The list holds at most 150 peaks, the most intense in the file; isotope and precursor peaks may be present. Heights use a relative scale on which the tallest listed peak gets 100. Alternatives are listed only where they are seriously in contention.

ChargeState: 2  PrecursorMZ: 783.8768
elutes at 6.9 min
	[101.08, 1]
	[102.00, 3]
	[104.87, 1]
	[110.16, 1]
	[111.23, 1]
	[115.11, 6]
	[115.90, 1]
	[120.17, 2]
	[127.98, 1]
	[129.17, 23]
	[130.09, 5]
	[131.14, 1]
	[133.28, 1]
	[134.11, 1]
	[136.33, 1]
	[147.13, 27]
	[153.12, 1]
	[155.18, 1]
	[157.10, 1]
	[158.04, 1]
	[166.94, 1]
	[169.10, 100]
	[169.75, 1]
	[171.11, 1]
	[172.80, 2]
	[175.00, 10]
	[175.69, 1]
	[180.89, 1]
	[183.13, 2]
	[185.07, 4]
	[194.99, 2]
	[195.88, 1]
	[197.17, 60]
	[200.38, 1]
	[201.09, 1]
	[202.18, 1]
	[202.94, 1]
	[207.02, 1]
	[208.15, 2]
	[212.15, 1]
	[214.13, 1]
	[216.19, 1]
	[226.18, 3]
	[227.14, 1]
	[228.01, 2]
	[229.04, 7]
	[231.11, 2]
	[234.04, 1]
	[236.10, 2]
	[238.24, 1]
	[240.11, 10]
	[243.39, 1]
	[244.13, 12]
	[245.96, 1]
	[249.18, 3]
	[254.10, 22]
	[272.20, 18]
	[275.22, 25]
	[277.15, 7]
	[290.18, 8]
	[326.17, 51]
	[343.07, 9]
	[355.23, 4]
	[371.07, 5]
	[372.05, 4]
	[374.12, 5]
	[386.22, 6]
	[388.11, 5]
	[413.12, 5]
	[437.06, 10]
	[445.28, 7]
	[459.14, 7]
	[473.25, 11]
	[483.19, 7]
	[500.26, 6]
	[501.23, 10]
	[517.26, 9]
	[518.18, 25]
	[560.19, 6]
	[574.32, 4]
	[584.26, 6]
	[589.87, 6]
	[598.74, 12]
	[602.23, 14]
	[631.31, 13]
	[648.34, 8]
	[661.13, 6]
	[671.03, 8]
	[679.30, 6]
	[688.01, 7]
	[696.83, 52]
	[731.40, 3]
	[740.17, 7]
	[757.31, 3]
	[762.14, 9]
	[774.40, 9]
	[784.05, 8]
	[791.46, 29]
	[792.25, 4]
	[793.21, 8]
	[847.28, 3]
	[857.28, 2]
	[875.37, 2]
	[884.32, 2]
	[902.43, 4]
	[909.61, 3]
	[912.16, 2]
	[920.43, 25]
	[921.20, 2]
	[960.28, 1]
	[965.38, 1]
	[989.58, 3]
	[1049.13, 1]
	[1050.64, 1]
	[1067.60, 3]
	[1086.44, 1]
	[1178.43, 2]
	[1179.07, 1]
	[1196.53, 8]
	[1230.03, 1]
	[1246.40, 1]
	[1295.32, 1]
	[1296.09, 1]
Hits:
  SSPVEFEC(+57.02)INEKK 99%
Chemical formula: C67H107N17O24S
Precursor mass error: -0.3 ppm
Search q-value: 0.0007
Annotation: imm(F) (120.17), y1-H2O (129.17), y1 or a2 (147.13), b2 (175.00), a3 (244.13), b3-H2O (254.10), b3 (272.20), y2 (275.22), a4 (343.07), b4 (371.07), y3-H2O (386.22), y4-NH3 (501.23), y4 (518.18), y9^2 (598.74), y5 (631.31), y10^2 (648.34), y11^2 (696.83), y6-NH3 (774.40), y6 (791.46), y7-H2O (902.43), y7 (920.43), y8 (1067.60), y9 (1196.53)

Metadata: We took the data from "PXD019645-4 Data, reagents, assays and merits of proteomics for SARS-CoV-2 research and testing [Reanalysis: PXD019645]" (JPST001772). Cleaved with trypsin. The spectra were recorded on Orbitrap Fusion Lumos. Expect fragment mass errors of up to 0.5 m/z.